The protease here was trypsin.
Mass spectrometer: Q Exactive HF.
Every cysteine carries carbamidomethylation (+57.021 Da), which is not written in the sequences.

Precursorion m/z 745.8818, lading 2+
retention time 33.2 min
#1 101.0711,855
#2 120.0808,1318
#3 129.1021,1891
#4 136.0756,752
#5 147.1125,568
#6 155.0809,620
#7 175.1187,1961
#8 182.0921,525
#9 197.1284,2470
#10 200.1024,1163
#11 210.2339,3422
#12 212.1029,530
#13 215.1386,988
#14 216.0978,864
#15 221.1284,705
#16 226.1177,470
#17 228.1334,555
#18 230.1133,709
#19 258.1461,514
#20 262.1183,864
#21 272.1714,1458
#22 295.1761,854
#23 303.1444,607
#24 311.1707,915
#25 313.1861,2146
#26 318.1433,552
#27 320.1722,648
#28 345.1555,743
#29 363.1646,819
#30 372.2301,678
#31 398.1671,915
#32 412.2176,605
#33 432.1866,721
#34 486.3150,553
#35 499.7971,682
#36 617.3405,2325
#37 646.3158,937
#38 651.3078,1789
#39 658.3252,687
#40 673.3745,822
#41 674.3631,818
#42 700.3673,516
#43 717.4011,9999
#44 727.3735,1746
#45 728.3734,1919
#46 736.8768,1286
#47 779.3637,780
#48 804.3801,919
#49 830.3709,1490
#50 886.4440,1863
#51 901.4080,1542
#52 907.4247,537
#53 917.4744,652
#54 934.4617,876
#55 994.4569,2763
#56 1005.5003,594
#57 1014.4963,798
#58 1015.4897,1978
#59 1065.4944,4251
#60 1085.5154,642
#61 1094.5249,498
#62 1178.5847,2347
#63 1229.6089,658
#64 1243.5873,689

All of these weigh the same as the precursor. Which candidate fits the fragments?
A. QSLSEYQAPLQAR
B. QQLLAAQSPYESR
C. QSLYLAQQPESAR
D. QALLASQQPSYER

QALLASQQPSYER, labeled D.

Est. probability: 0.99
Interpreted peaks:
ion	m/z
a1	101.0711
Y immonium	136.0756
y1	175.1187
b2-18	182.0921
b2	200.1024
b3-18	295.1761
b3	313.1861
y5	651.3078
parent-18^2	736.8768
y6	779.3637
y7	907.4247
y8	994.4569
y9	1065.4944
y10	1178.5847